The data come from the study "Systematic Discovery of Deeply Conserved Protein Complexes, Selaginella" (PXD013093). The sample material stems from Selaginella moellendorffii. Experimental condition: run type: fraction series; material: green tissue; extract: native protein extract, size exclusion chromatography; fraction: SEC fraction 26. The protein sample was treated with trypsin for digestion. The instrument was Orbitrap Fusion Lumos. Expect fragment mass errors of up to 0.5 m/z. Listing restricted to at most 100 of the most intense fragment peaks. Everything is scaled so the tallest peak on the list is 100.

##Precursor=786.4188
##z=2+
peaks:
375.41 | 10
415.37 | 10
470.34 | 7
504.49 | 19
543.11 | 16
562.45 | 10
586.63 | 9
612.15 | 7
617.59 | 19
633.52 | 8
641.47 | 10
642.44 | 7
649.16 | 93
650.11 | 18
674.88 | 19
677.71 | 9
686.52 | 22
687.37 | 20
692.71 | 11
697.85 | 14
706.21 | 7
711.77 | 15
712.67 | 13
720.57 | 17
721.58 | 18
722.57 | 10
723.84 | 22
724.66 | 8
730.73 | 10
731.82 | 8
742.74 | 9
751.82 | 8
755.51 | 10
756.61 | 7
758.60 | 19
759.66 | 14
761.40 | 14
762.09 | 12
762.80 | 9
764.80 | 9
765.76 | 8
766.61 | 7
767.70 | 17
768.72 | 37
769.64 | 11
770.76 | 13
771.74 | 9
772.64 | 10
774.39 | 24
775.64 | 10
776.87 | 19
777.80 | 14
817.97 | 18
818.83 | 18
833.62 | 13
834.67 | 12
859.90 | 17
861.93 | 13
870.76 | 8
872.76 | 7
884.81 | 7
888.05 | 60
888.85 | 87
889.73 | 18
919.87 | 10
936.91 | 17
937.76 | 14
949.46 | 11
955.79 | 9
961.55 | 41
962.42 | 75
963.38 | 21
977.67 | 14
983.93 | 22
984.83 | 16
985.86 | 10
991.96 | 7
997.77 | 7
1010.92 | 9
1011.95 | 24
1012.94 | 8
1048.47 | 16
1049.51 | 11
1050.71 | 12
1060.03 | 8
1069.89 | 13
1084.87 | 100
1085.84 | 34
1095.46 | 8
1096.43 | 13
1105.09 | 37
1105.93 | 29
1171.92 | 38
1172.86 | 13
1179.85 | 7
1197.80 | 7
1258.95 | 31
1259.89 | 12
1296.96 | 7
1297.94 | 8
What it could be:
#1 EALSSPQELLESLR (99%)
Modifications: none
Elemental formula: C67H114N18O25
Explained intensity: 19%
Backbone bonds with an ion: 7 of 13
Organism: Selaginella moellendorffii
Residues whose order the peaks leave open: E1-L3, P6-E8, S12-R14
Assignments: 1084.87 is y_9; 1171.92 is y_10; 1085.84 is y_9 iso1; 1258.95 is y_11; 617.59 is y_5; 504.49 is y_4; 543.11 is y_9^2; 1172.86 is y_10 iso1; 1259.89 is y_11 iso1; 375.41 is y_3; 730.73 is y_6; 955.79 is b_9; 586.63 is y_10^2; 1197.80 is b_11; 470.34 is b_5-H2O; 1179.85 is b_11-H2O